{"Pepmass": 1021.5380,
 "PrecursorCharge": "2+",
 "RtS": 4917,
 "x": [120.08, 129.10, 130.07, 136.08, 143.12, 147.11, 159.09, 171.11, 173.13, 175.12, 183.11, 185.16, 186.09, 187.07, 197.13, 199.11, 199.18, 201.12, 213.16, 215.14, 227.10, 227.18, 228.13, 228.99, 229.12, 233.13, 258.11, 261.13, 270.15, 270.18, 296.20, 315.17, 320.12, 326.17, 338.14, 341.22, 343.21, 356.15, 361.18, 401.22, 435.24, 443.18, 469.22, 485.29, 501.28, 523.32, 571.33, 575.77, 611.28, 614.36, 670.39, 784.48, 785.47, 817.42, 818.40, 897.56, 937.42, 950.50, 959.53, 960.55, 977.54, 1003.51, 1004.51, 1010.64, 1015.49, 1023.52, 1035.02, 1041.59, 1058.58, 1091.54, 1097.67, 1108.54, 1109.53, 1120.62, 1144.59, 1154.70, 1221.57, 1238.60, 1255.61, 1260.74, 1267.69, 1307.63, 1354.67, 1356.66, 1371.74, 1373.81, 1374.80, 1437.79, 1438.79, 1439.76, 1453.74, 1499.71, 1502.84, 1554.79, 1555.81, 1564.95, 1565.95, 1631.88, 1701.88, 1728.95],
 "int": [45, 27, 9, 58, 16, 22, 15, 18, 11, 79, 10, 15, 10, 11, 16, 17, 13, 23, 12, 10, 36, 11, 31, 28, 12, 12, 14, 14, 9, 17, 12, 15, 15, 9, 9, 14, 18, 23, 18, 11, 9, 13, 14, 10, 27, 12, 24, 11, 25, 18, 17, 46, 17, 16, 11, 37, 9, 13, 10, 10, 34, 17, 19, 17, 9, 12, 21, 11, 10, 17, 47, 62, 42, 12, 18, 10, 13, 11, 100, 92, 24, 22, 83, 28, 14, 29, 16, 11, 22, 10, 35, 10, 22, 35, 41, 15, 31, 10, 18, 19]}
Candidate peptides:
  LGVAFTVVFSGFSAQAVADR: 99%
Formula: C94H144N24O27
Calculated mass: 2041.0633 Da
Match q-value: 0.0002
Residues the ladder does not order: L1-G2, S10-F12, S13-V17, A18-D19
Peak annotations: y1 = 175.12, y3 = 361.18, y8 = 817.42, y11 = 1108.54, y12 = 1255.61, y13 = 1354.67, y14 = 1453.74, y15 = 1554.79, y16 = 1701.88, b2 = 171.11, b3 = 270.18, b4 = 341.22, y10-H2O = 1003.51, b6-H2O = 571.33, b7-H2O = 670.39, a2 = 143.12, GVA internal = 228.13, Imm-F = 120.08, y10-H2O isotope = 1004.51, y15 isotope = 1555.81

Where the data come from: Sample conditions: organism: Metallosphaera javensis; material: whole cells; treatment: none (host monoculture). Peptides were generated by digestion with trypsin. MS/MS on Orbitrap Exploris 480, fragmentation by HCD.